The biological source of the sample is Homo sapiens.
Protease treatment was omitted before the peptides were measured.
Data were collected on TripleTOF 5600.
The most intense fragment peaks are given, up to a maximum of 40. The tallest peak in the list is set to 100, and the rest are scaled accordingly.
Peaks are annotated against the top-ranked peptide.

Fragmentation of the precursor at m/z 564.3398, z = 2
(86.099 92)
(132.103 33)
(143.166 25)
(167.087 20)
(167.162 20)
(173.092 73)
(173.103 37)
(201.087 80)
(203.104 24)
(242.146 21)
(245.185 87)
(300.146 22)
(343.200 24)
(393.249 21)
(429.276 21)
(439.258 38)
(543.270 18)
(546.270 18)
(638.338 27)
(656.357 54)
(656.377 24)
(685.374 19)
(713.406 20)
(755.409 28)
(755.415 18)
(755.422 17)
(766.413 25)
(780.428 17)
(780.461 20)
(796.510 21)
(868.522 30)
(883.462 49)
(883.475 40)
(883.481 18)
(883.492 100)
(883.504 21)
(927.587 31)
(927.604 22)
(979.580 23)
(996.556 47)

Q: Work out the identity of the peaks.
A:
y1: 132.103
y2: 245.185
y8: 927.587
b2: 201.087
b5: 543.270
b6: 656.357
b7: 755.422
b8: 883.492
b9: 996.556
a2: 173.092
imm L/I: 86.099

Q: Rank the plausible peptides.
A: AEVDKLVQLI (secure)

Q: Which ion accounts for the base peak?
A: Identity of m/z 883.492: b8 - the first 8 residues (AEVDKLVQ), charge 1+.

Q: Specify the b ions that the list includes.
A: b2, b5, b6, b7, b8 and b9.

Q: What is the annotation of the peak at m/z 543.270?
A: For m/z 543.270, the assignment is b5: the first 5 residues (AEVDK), charge 1+.

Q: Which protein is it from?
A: Protein VAC14 homolog (VAC14, Q08AM6), residues 663 to 672.